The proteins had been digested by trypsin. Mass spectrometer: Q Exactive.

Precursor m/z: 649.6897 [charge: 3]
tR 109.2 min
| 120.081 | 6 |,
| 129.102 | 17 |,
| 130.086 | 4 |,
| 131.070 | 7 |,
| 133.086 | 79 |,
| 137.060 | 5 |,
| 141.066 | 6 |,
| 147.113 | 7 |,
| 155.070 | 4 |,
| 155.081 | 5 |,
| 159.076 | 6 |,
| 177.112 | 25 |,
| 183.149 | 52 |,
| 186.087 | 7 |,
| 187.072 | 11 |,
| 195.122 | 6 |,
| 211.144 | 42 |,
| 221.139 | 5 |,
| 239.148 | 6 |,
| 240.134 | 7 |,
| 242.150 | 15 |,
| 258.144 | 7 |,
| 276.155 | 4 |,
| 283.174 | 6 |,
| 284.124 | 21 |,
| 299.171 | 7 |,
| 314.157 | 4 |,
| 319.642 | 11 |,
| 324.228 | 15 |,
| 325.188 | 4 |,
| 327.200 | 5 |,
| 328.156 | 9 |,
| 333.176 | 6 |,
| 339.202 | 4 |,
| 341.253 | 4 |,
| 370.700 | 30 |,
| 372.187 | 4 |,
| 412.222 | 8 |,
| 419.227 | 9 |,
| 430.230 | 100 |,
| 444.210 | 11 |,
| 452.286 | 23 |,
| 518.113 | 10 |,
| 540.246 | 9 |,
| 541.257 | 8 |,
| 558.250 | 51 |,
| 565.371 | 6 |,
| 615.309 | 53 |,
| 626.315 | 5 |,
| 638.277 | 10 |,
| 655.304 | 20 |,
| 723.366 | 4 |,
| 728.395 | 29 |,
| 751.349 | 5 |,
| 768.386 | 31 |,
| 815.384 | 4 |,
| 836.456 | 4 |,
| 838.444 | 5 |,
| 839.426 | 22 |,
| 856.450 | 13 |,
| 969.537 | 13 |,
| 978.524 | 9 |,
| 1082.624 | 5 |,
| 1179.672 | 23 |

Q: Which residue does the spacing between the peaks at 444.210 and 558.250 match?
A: The interval measures 114.040 and matches asparagine (N), residue mass 114.043.

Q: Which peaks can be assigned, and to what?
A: y1 (147.11), y2 (276.16), y3 (333.18), y4 (430.23), y6 (615.31), y7 (728.40), y8 (856.45), y9 (969.54), y10 (1082.62), y11 (1179.67), b2 (187.07), b4 (444.21), b5 (558.25), b6 (655.30), b6++ (328.16), b7 (768.39), b9 (978.52), b16++ (836.46), y1-H2O (129.10), y1-NH3 (130.09), y2-H2O (258.14), y4-H2O (412.22), y5-NH3 (541.26), y8-H2O (838.44), y8-NH3 (839.43), b5-H2O (540.25), b6-NH3 (638.28), b6-NH3++ (319.64), a2 (159.08), internal-PG (155.08), internal-PI-CO (183.15), internal-GQ (186.09), internal-PI (211.14), internal-LQ (242.15), internal-PGE (284.12), internal-QIG (299.17), internal-IPL (324.23), internal-NPI (325.19), internal-EKN (372.19), internal-PLLQ (452.29), internal-PLLQI (565.37)

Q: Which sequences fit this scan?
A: ADEKNPIPLLQIGQPGEK
Est. probability: 0.99

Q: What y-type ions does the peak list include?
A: y1, y2, y3, y4, y6, y7, y8, y9, y10 and y11.

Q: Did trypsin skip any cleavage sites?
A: No cut occurred after K4, so the count is 1.

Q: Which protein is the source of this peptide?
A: Exo-beta-1,3-glucanase Exg0 (AFUA_1G14450, E9R226, Aspergillus fumigatus), residues 651 to 668.